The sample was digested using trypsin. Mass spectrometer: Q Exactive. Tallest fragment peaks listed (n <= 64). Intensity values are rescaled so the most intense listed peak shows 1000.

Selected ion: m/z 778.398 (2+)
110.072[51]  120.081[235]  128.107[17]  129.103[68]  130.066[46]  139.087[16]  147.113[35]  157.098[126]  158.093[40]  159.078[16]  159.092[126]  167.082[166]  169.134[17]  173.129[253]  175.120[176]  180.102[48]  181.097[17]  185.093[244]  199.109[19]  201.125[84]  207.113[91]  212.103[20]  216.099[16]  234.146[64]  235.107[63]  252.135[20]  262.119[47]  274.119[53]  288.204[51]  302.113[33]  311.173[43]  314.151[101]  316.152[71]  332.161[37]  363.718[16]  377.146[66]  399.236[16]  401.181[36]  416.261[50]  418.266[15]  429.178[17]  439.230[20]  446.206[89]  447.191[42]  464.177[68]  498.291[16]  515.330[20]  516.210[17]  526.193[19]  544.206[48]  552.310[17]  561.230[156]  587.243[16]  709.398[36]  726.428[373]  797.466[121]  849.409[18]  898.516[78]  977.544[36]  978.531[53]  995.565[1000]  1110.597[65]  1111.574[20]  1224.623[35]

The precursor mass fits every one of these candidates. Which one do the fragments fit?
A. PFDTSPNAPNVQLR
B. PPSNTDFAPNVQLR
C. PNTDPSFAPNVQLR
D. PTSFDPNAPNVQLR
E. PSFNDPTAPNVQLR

Result: E, PSFNDPTAPNVQLR.

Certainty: 0.99
Peak labels: 120.081 imm F, 157.098 a2, 158.093 y1-NH3, 167.082 b2-H2O, 175.120 y1, 181.097 internal-PT-H2O, 185.093 b2, 199.109 internal-PT, 207.113 internal-SF-CO, 212.103 internal-PN, 235.107 internal-SF, 262.119 internal-FN, 288.204 y2, 311.173 internal-PNV, 314.151 b3-H2O, 332.161 b3, 377.146 internal-FND, 399.236 y7^2, 416.261 y3, 429.178 b4-NH3, 439.230 internal-PNVQ, 446.206 b4, 464.177 internal-SFND, 498.291 y9^2, 515.330 y4, 544.206 b5-NH3, 561.230 b5, 709.398 y6-NH3, 726.428 y6, 797.466 y7, 898.516 y8, 977.544 y9-H2O, 978.531 y9-NH3, 995.565 y9, 1110.597 y10, 1224.623 y11